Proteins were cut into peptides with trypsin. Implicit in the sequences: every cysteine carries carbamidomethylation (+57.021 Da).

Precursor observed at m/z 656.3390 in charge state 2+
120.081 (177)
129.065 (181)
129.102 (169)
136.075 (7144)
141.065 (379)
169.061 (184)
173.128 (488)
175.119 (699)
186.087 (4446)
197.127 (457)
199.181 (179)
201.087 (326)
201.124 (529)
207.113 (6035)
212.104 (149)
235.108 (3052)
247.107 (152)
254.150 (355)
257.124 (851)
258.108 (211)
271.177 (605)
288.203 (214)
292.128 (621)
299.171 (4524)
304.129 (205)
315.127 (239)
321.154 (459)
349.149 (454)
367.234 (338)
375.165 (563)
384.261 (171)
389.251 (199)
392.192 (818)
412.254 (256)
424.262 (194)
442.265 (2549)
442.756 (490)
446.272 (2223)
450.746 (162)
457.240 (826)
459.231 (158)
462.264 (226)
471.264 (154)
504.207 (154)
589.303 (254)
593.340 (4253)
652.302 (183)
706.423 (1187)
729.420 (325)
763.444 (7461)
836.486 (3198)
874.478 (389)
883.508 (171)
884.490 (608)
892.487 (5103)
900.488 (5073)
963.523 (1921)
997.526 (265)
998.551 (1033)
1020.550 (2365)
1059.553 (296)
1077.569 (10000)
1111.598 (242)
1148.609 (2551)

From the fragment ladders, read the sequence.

The precursor, m/z 656.3390 with charge state 2+, has neutral mass 1310.663 Da.

The y series is read from the C-terminus and starts from water plus a proton (19.018):
y1 175.119: +156.101 = R
y2 288.203: +113.084 = L/I
y3 389.251: +101.048 = T
y4 446.272: +57.021 = G
y5 593.340: +147.068 = F
y6 706.423: +113.083 = L/I
y7 763.444: +57.021 = G
y8 892.487: +129.043 = E
y9 963.523: +71.036 = A
y10 1020.550: +57.027 = G
y11 1077.569: +57.019 = G
y12 1148.609: +71.040 = A
MH+ minus the last y ion: 163.06 = Y

b series | from N-terminus | start H+ (1.007):
b2 235.108: +234.101 = a gap that may be A + Y, or F + S, or H + P (this step gives no order)
b3 292.128: +57.020 = G
b4 349.149: +57.021 = G

We match the spectrum to YAGGAEGLFGTLR, calculated mass 1310.662 Da. The ladders do not distinguish L from I.

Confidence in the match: very strong
Peak annotations: 120.08: imm F, 129.07: int AG, 136.08: imm Y, 175.12: y1, 186.09: int AGG, 201.09: int AE, 207.11: a2, 235.11: b2, 257.12: int AGGA, 258.11: int GAE, 271.18: y2-17, 288.20: y2, 292.13: b3, 315.13: int GGAE, 321.15: a4, 349.15: b4, 389.25: y3, 446.27: y4, 593.34: y5, 706.42: y6, 763.44: y7, 874.48: y8-18, 892.49: y8, 963.52: y9, 1020.55: y10, 1059.55: y11-18, 1077.57: y11, 1148.61: y12